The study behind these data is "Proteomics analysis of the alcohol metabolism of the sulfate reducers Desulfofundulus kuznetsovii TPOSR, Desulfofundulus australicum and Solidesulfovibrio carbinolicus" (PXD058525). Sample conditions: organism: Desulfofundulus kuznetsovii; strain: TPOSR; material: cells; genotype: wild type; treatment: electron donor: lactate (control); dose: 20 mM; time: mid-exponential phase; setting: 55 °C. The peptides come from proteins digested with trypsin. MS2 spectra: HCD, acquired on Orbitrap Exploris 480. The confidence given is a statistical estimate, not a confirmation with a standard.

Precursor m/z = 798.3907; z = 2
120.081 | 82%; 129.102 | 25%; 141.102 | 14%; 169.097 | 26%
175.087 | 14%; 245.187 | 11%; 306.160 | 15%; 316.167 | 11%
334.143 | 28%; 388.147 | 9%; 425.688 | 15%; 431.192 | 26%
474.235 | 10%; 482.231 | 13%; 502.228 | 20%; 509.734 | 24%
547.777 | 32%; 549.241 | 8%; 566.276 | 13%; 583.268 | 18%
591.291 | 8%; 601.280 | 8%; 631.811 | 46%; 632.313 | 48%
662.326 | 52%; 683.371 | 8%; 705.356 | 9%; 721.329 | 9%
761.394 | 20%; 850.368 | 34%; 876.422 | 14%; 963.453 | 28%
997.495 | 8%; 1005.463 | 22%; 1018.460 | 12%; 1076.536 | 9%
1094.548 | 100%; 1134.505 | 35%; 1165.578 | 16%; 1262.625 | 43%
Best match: ADFPAPGAGEHTAEIL
Est. probability: 0.90
Calculated monoisotopic mass: 1594.7627 Da
Share of listed intensity explained: 49%
Bond coverage: 7 of 15
Source protein: Crotonobetainyl-CoA:carnitine CoA-transferase CaiB (SAMN02745219_00381, A0A1M6BBY9)
Specificity: one end was not made by the enzyme
Order not fixed by the main ion series: A1-D2, G7-E10, H11-E14
Fragment annotation: [(120.081, "immonium F"), (141.102, "int. PA-CO"), (169.097, "int. PA"), (245.187, "y2"), (316.167, "int. FPA"), (334.143, "b3"), (431.192, "b4"), (474.235, "a5"), (502.228, "b5"), (547.777, "y11^2+"), (549.241, "int. PGAGEH"), (683.371, "y6"), (705.356, "y14^2+"), (997.495, "y10"), (1076.536, "y11-H2O"), (1094.548, "y11"), (1165.578, "y12"), (1262.625, "y13")]